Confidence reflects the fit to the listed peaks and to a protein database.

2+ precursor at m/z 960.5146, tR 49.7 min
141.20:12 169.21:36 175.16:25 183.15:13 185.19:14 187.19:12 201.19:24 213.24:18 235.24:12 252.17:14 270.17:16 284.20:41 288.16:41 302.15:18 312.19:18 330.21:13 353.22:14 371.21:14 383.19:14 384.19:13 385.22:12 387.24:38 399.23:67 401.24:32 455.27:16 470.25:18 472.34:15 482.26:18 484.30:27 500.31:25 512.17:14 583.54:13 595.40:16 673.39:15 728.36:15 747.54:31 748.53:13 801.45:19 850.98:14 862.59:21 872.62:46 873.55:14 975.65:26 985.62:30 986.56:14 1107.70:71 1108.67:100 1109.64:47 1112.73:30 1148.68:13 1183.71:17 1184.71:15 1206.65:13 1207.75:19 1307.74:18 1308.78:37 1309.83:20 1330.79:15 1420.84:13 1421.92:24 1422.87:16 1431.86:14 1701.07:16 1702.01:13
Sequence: ISEAVITVPGFFNQIER (confidence 98%)
Modifications: none
Calculated mass: 1919.0153 Da
Precursor error: -0.3 ppm
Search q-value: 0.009
Fragment matches: 175.16 (y1); 183.15 (b2-H2O); 201.19 (b2); 302.15 (a3); 312.19 (b3-H2O); 330.21 (b3); 383.19 (b4-H2O); 401.24 (b4); 472.34 (a5); 482.26 (b5-H2O); 500.31 (b5); 595.40 (b6-H2O); 1107.70 (y9); 1206.65 (y10); 1307.74 (y11); 1420.84 (y12)

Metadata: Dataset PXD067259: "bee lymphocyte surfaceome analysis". Organism: Apis mellifera. The sample: material: hemocytes; extract: cell-surface tryptic shaving peptides. Enzyme used for proteolysis: trypsin. Fragment spectra were generated by HCD and measured on Orbitrap Exploris 240. The fragment scans are low resolution (about ±0.5 m/z).